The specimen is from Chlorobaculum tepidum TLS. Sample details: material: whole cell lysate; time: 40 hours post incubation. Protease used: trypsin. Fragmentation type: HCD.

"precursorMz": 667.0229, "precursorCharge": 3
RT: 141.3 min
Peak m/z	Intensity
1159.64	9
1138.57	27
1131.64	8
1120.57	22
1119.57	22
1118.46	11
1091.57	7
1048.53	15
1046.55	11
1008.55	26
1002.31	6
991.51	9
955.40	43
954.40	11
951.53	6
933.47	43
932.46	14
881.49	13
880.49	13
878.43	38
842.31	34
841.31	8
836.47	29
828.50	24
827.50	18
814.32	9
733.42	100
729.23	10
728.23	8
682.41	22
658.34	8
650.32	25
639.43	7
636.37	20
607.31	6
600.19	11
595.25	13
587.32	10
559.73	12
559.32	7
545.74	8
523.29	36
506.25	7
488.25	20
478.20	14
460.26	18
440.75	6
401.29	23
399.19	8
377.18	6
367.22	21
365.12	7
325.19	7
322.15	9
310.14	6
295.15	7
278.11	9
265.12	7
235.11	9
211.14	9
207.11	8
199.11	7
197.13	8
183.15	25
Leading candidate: KIGETEYGIGAFPIGGYVK (prob. 90%)
Modifications: none
Monoisotopic mass: 1998.0462 Da
Explained intensity: 41%
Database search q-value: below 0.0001
Protein match: Zinc metalloprotease (CT0124, Q8KG44)
Location: 54-72
Order not fixed by the main ion series: K1-E6, Y7-G8, G15-K19
Peak labels: 523.29 y5, 636.37 y6 +I, 733.42 y7 +P, 367.22 y7²⁺, 880.49 y8 +F, 440.75 y8²⁺, 951.53 y9 +A, 1008.55 y10 +G, 658.34 b6, 878.43 b8 +YG, 991.51 b9 +I, 1048.53 b10 +G, 1119.57 b11 +A, 1091.57 a11, 278.11 GGY internal, 325.19 PIGG internal, 377.18 GGYV internal, 488.25 PIGGY internal, 587.32 PIGGYV internal, 881.49 y8 13C, 1120.57 b11 13C